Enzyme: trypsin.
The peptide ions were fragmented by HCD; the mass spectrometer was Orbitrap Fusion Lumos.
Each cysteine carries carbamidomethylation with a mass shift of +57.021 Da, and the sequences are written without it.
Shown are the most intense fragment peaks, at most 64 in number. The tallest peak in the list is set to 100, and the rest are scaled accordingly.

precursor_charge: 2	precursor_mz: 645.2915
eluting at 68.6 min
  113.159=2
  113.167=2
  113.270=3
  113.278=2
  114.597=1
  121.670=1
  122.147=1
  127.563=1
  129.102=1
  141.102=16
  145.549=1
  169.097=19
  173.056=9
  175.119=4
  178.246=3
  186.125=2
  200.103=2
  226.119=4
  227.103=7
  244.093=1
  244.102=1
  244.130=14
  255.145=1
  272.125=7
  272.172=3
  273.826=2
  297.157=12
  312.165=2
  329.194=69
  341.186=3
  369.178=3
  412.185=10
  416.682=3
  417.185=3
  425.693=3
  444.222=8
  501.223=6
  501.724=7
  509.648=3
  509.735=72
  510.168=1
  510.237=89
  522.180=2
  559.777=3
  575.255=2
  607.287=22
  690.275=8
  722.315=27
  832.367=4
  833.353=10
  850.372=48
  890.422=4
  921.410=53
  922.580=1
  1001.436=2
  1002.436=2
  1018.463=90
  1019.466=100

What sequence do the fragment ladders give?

The 2+ precursor ion, m/z 645.2915, has neutral mass 1288.568 Da.

The y series goes from the C-terminus, and its starting value is water plus a proton (19.018):
y1 175.119: +156.101 = R
y2 272.172: +97.053 = P
y3 329.194: +57.022 = G
y4 444.222: +115.028 = D
y5 607.287: +163.065 = Y
y6 722.315: +115.028 = D
y7 850.372: +128.057 = Q
y8 921.410: +71.038 = A
y9 1018.463: +97.053 = P
Step from the last y ion to MH+: 271.11 = maybe D + R; order not shown

Beginning at a proton (1.007), read the b ions from the N-terminus:
b2 173.056: +172.049 = maybe D + G; order not shown
b3 272.125: +99.069 = V
b4 369.178: +97.053 = P

What the steps support is [gap 172.049]VPAQDYDGPR; they leave the rest open.

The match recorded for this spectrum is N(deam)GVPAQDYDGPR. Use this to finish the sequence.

Gap 172.049 -> N(deam)G (172.048)
The whole peptide comes to 1288.568 Da, against 1288.568 measured.

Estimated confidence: 98%
Matched peaks: 175.119 y1, 272.172 y2, 329.194 y3, 444.222 y4, 607.287 y5, 722.315 y6, 850.372 y7, 425.693 y7++, 921.410 y8, 1018.463 y9, 509.735 y9++, 173.056 b2, 272.125 b3, 369.178 b4, 255.145 y2-NH3, 312.165 y3-NH3, 832.367 y7-H2O, 833.353 y7-NH3, 416.682 y7-H2O++, 1001.436 y9-NH3, 501.223 y9-NH3++, 244.130 a3, 341.186 a4, 141.102 internal-PA-CO, 169.097 internal-PA, 200.103 internal-AQ, 244.093 internal-QD, 297.157 internal-PAQ, 412.185 internal-PAQD, 690.275 internal-PAQDYD, 501.724 y9-NH3++ isotope, 510.237 y9++ isotope, 1002.436 y9-NH3 isotope, 1019.466 y9 isotope